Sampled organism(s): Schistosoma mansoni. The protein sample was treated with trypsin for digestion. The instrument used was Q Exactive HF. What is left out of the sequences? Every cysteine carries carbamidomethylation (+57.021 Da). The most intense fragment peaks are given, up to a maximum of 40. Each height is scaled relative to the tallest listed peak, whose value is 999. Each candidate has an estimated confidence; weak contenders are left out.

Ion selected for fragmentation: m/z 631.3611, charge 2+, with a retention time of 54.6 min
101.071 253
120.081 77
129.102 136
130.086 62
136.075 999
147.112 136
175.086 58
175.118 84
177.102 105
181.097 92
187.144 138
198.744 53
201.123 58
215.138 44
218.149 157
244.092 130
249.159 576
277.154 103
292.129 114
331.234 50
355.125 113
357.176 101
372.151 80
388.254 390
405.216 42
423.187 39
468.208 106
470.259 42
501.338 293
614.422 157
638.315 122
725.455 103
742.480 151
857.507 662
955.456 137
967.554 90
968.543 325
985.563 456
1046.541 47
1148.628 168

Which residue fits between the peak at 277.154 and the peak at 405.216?
The interval measures 128.062 and matches glutamine (Q), residue mass 128.059.

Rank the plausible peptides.
IYQDQLLGLAK
Match confidence: almost certain

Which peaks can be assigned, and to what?
ion	m/z
y1	147.112
y2	218.149
y3	331.234
y4	388.254
y5	501.338
y6	614.422
y7	742.480
y8	857.507
y9	985.563
y10	1148.628
b2	277.154
b3	405.216
y1-H2O	129.102
y1-NH3	130.086
y2-NH3	201.123
y7-NH3	725.455
y9-H2O	967.554
y9-NH3	968.543
a2	249.159
int QD	244.092
int YQ	292.129
int DQL	357.176
int QDQ	372.151
int DQLL	470.259
imm Q	101.071
imm Y	136.075

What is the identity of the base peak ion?
What appears at m/z 136.075 is imm Y, namely the immonium ion of tyrosine.

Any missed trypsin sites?
None.